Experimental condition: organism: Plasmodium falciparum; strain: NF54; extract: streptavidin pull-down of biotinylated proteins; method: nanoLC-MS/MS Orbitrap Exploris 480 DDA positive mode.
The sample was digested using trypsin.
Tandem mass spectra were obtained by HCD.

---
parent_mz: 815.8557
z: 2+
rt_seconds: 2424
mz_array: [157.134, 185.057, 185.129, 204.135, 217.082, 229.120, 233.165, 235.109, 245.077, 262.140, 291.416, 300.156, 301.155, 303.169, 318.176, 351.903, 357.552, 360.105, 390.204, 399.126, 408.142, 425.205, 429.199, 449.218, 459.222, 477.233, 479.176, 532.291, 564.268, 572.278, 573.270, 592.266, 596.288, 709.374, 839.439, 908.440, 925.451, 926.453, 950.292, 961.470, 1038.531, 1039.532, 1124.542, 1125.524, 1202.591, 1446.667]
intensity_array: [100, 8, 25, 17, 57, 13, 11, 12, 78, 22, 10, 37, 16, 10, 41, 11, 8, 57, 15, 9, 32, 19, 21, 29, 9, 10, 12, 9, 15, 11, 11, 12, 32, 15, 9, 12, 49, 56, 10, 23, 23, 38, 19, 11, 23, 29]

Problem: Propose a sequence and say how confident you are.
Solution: {"DEDFYFLEFYDK": "99%"}

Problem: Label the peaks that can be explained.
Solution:
a2 217.08
b2 245.08
y2 262.14
b3 360.11
int FLE 390.20
y3 425.21
y4 572.28
y7 961.47
y8 1124.54
Likely interfering peptide: AIDEYISEIFMNGK, charge 2, m/z 815.40; its peaks: b2 185.13, y2 204.14, b3 300.16, y3 318.18, b4 429.20, y4 449.22, b5 592.27, y5 596.29, y6 709.37, y8 925.45, y9 1038.53